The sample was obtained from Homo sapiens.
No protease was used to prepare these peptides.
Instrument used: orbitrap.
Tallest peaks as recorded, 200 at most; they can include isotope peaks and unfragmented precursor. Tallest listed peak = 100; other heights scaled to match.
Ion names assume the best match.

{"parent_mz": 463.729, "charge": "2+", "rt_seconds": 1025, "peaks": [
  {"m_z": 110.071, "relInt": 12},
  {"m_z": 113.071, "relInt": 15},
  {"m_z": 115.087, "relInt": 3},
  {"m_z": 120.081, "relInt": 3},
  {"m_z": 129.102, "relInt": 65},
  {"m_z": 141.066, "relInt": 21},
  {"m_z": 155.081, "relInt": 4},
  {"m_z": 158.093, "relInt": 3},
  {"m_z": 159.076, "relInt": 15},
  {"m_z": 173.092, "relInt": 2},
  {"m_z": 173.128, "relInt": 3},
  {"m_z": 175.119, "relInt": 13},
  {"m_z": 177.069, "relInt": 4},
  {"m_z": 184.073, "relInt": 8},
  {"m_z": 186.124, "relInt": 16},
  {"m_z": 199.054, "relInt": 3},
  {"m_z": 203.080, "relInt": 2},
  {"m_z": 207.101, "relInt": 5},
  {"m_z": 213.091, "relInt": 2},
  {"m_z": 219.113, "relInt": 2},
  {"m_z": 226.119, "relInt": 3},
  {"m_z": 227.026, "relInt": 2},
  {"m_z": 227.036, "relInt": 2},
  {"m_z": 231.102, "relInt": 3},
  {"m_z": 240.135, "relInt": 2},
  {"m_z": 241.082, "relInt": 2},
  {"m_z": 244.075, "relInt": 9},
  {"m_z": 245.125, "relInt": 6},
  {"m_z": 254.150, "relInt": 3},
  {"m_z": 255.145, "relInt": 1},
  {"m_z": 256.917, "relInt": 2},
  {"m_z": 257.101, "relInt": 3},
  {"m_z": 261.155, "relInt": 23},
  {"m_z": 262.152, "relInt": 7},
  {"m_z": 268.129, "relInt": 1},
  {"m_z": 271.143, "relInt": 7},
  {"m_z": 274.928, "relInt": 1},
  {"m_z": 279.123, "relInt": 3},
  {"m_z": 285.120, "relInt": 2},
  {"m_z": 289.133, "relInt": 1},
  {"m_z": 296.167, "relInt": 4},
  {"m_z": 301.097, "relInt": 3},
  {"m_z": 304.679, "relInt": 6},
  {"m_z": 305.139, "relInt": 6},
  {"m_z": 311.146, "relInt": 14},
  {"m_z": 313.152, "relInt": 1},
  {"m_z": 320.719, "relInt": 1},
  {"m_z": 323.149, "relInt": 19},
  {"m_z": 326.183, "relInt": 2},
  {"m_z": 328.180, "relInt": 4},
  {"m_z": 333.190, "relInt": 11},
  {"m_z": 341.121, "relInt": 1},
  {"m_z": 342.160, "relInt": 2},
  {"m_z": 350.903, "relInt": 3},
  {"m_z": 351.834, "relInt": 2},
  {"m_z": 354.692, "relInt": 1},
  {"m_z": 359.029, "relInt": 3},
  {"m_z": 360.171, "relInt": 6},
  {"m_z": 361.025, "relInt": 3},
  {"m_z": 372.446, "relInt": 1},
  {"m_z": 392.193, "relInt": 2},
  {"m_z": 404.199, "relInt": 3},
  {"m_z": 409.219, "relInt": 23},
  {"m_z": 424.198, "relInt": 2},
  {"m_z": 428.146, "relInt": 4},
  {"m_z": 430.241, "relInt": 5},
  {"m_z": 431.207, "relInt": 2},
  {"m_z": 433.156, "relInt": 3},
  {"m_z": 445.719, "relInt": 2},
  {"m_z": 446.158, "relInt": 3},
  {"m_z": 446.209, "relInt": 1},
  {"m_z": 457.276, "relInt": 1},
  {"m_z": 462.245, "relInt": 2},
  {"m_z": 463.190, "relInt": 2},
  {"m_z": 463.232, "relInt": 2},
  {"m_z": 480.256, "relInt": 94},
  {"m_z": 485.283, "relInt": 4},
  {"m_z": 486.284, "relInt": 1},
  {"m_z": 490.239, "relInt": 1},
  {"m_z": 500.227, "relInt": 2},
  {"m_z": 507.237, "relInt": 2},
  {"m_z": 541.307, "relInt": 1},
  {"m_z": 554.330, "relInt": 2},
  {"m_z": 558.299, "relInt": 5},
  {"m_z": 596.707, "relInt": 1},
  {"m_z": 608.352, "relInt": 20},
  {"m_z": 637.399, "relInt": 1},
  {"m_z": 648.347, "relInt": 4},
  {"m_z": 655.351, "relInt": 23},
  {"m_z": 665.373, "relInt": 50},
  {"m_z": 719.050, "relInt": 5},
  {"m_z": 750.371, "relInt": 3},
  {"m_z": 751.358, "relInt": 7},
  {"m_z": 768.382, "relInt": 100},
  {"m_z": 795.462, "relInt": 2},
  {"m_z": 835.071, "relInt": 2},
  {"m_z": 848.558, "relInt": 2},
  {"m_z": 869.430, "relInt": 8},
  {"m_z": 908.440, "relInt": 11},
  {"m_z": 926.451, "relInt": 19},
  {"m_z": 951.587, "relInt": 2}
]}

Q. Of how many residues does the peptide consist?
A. 9 residues.

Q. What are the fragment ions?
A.
y1+ +R 175.119
y2+ +S 262.152
y3+ +F 409.219
y4+ +A 480.256
y5+ +K 608.352
y5++ 304.679
y6+ +G 665.373
y6++ 333.190
y7+ +C 768.382
y8+ +T 869.430
b2+ +GT 159.076
y1-NH3+ 158.093
y2-NH3+ 245.125
y3-NH3+ 392.193
y4-H2O+ 462.245
y5-NH3++ 296.167
y6-NH3+ 648.347
y7-H2O+ 750.371
y7-NH3+ 751.358
b2-H2O+ 141.066
b3-H2O+ 244.075
b4-H2O+ 301.097
b6-H2O+ 500.227
precursor+ 926.451
int GK 186.124
int AF 219.113
int CGK 289.133
int CGKA 360.171
imm F 120.081

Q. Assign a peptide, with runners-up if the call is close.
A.
- GTCGKAFSR - almost certain, 99%